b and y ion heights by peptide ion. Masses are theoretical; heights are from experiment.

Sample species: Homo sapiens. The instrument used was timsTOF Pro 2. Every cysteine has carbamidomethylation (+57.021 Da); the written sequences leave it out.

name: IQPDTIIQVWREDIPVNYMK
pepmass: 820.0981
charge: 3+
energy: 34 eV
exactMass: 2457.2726
mass: [242.1499, 441.2166, 555.2595, 555.2773, 668.3614, 740.4014, 751.3807, 839.4245, 864.4648, 895.9666, 1003.0324, 1109.0723]
h: [46, 14, 55, 62, 16, 77, 38, 41, 29, 100, 96, 84]
label: ["b_2", "y_3", "y_4", "b_5", "b_6", "b_12++", "y_6", "y_13++", "y_7", "y_14++", "y_16++", "y_18++"]

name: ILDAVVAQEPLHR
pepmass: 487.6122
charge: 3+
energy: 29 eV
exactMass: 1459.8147
mass: [312.1779, 342.2024, 522.3147, 651.3573, 779.4159, 850.4530, 949.5214]
h: [98, 62, 98, 35, 91, 100, 82]
label: ["y_2", "b_3", "y_4", "y_5", "y_6", "y_7", "y_8"]

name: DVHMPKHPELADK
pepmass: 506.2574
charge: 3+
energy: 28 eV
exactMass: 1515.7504
mass: [333.1768, 352.1616, 446.2609, 536.2557, 575.3035, 583.3054, 672.3563]
h: [46, 68, 100, 80, 20, 70, 70]
label: ["y_3", "b_3", "y_4", "b_9++", "y_5", "y_10++", "y_6"]

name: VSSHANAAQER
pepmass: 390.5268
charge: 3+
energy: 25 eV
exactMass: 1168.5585
mass: [304.1616, 411.1987, 432.2201, 448.7203, 482.2358, 492.2363, 498.2307, 503.2572, 535.7523, 574.2944, 596.2787, 667.3158, 688.3373, 759.3744, 896.4333]
h: [35, 21, 64, 50, 27, 67, 22, 35, 6, 38, 17, 13, 100, 62, 31]
label: ["y_2", "b_4", "y_3", "y_8++", "b_5", "y_9++", "b_10++", "y_4", "y_10++", "y_5", "b_6", "b_7", "y_6", "y_7", "y_8"]

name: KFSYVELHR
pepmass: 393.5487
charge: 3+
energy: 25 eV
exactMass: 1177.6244
mass: [312.1779, 363.2027, 425.2619, 434.2342, 526.2660, 554.3045, 625.3344, 653.3729, 816.4363, 903.4683]
h: [64, 97, 79, 97, 51, 74, 49, 100, 43, 39]
label: ["y_2", "b_3", "y_3", "b_7++", "b_4", "y_4", "b_5", "y_5", "y_6", "y_7"]

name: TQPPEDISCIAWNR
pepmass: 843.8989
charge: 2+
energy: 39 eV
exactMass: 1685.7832
mass: [230.1135, 327.1663, 475.2412, 546.2783, 659.3624, 906.4250, 1019.5091, 1028.4353, 1134.5360, 1263.5786, 1360.6315, 1398.6359, 1457.6842, 1512.6787]
h: [100, 19, 31, 37, 22, 89, 94, 52, 54, 74, 65, 56, 57, 67]
label: ["b_2", "b_3", "y_3", "y_4", "y_5", "y_7", "y_8", "b_9", "y_9", "y_10", "y_11", "b_12", "y_12", "b_13"]

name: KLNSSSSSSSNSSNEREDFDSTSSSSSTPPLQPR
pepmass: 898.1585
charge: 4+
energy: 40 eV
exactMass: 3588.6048
mass: [354.2136, 443.2613, 610.3671, 707.4199, 808.4676, 895.4996, 982.5316, 1022.4461, 1079.9596, 1442.1034, 1443.6346]
h: [69, 25, 47, 100, 53, 22, 35, 12, 12, 20, 23]
label: ["y_6++", "b_4", "y_5", "y_6", "y_7", "y_8", "y_9", "b_19++", "b_20++", "b_28++", "y_27++"]